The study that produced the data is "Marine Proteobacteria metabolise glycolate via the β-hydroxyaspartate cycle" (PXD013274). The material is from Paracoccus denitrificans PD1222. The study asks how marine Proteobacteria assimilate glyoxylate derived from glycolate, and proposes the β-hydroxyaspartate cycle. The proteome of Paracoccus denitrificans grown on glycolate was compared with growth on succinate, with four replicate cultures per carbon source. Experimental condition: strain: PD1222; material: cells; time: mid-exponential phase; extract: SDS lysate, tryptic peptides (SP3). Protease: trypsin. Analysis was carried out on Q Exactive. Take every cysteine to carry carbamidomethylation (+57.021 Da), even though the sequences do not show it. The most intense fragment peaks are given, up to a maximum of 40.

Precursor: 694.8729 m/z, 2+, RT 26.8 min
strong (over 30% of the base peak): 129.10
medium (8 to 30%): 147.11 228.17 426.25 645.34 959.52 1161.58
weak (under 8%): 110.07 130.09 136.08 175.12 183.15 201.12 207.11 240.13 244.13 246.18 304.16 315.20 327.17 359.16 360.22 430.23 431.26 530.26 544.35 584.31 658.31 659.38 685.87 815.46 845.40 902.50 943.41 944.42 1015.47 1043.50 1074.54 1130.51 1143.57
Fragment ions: 129.10 = y1-H2O, 130.09 = y1-NH3, 147.11 = y1, 228.17 = b2, 244.13 = int. SGV, 246.18 = y2, 315.20 = b3, 359.16 = int. SGVD, 360.22 = y3, 430.23 = b4, 431.26 = y4, 544.35 = y5, 645.34 = y13(2+), 659.38 = y6, 685.87 = prec-H2O(2+), 815.46 = y8, 845.40 = b9, 902.50 = y9, 959.52 = y10, 1074.54 = y11, 1143.57 = b12, 1161.58 = y12
Peptide: VKSDGSGVDLANVK
Confidence: confident
Modifications: none | Calculated monoisotopic mass: 1387.7307 Da | Precursor error: +0.4 ppm | Matched intensity: 77% | Backbone bonds with an ion: 12 of 13 | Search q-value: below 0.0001